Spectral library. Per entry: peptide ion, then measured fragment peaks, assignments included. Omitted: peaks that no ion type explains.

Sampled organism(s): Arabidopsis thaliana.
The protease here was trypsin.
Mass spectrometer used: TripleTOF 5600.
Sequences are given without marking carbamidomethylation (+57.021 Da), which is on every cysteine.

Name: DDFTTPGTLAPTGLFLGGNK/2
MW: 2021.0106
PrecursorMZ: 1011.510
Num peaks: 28
342.177 7 int LGGN
375.203 5 y4
378.127 7 b3
461.164 8 b4-H2O
479.181 6 b4
488.285 8 y5
562.212 24 b5-H2O
580.220 9 b5
635.342 5 y6
716.279 3 b7-H2O
721.902 35 y15 2+
748.440 4 y7
772.424 5 y16 2+
948.422 5 b9
1001.462 7 b10-H2O
1002.489 5 prec-H2O 2+
1003.018 6 prec-NH3 2+
1003.551 56 y10
1019.460 12 b10
1074.605 26 y11
1217.568 2 b12
1288.724 4 y13
1345.741 7 y14
1387.647 3 b14
1424.804 4 y15-H2O
1442.791 100 y15
1543.850 7 y16
1875.898 3 b19
Confidence: confident